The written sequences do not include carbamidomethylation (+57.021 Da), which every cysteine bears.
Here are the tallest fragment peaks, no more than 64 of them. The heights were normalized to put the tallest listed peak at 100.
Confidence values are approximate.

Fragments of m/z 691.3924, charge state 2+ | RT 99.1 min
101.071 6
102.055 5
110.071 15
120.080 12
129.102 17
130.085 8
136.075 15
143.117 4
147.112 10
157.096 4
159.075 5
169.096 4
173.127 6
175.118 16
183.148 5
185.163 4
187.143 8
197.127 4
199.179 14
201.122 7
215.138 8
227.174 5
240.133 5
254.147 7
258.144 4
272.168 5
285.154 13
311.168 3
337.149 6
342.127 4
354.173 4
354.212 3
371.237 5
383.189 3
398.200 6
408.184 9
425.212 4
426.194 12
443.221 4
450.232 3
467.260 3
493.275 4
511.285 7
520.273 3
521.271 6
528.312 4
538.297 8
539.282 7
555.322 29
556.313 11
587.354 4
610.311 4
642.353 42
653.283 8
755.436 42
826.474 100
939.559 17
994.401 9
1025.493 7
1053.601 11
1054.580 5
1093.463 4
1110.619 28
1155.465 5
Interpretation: ASIGNIALSPSPVR, 99%
Bonds covered: 10 of 13
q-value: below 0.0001
Source protein: SH3-containing GRB2-like protein 3-interacting protein 1 (Sgip1, Q8VD37)
Observed mass: 1380.770 Da
Assignments:
- y1, 175.118
- y3, 371.237
- y5, 555.322
- y6, 642.353
- y7, 755.436
- y8, 826.474
- y9, 939.559
- y10, 1053.601
- y11, 1110.619
- b2, 159.075
- b5, 443.221
- b6, 556.313
- y3-NH3, 354.212
- b3-H2O, 254.147
- b4-H2O, 311.168
- b5-H2O, 425.212
- b5-NH3, 426.194
- b6-H2O, 538.297
- b6-NH3, 539.282
- b7-NH3, 610.311
- a6, 528.312
- internal-SI-CO, 173.127
- internal-PV, 197.127
- internal-SI, 201.122
- internal-SIG-H2O, 240.133
- internal-SIG, 258.144
- internal-IGN, 285.154

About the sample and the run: Sample from Mus musculus. Sample conditions: treatment: proximity labeling with Lamp1 bait. Digest: trypsin. Instrument = Q Exactive; fragmentation = HCD.